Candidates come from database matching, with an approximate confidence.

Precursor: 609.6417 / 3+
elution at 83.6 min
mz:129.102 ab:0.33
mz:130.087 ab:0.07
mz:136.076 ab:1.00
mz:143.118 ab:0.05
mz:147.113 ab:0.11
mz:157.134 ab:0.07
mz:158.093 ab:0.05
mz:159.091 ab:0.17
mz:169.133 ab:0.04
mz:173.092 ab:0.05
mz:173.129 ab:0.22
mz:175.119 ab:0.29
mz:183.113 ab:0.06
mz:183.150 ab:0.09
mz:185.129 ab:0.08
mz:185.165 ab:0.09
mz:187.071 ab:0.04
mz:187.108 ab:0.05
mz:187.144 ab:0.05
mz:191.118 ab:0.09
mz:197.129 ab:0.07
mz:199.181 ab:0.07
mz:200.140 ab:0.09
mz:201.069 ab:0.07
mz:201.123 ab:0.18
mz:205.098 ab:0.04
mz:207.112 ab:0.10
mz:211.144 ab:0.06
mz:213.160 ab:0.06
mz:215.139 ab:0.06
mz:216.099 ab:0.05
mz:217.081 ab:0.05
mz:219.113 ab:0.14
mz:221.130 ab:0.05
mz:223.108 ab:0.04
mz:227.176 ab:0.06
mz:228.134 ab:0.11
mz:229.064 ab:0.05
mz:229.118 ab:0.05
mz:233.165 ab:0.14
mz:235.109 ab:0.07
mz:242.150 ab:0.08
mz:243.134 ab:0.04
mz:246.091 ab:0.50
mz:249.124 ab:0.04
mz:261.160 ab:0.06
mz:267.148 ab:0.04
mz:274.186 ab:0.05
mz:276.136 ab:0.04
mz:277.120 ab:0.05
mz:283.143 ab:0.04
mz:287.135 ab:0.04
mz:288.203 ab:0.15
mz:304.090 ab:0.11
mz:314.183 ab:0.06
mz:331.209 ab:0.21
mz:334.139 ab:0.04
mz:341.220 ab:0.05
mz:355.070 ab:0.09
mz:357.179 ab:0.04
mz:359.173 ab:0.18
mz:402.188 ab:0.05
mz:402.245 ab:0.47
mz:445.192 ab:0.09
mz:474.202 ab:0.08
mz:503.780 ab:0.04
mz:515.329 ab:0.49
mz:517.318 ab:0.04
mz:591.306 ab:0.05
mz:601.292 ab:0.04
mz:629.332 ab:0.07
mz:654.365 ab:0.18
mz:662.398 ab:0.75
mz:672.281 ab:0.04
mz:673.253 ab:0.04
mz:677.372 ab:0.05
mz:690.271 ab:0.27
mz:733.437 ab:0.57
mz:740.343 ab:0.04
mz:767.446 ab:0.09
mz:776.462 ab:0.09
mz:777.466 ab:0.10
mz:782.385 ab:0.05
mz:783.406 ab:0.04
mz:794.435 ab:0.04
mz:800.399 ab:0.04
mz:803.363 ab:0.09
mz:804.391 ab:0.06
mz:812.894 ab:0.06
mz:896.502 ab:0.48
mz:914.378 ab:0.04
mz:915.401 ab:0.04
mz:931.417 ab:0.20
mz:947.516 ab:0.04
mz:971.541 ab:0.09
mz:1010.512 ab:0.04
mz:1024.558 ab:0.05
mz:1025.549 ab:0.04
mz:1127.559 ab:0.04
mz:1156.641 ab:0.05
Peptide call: MNIDTDLQYAFLAGVR, 99%
PTMs: none
Chemical formula: C81H127N21O25S
Theoretical neutral mass: 1825.9033 Da
Error: +0.0 ppm
Intensity explained: 63%
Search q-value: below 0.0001
Order not fixed by the main ion series: M1-N2, T5-D6
Annotated peaks: Imm-Y = 136.076, internal LA-CO = 157.134, y1-NH3 = 158.093, y1 = 175.119, internal LA = 185.129, internal AF-CO = 191.118, internal NI-CO = 200.140, internal ID-CO = 201.123, internal YA-CO = 207.112, internal DT = 217.081, internal AF = 219.113, internal NI = 228.134, b2-NH3 = 229.064, internal ID = 229.118, internal FL-CO = 233.165, internal YA = 235.109, internal LQ = 242.150, b2 = 246.091, internal FL = 261.160, y2 = 274.186, y3-NH3 = 314.183, y3 = 331.209, internal LAGV = 341.220, internal DLQ = 357.179, b3 = 359.173, y4 = 402.245, internal IDTD = 445.192, b4 = 474.202, y5 = 515.329, y6 = 662.398, b6-NH3 = 673.253, b6 = 690.271, y7 = 733.437, b7 = 803.363, y8 = 896.502, b8 = 931.417, y9 = 1024.558

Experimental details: Sample origin: Maribacter sp. MAR_2009_72. Recorded for this sample: strain: MAR_2009_72 (DSM 29384); material: cells; medium: HaHa_100V with 0.3 g/L casamino acids; treatment: galactose; dose: 2 g/L; time: harvest at OD600 0.25. Enzyme: trypsin. Recorded with HCD fragmentation (instrument: Q Exactive HF).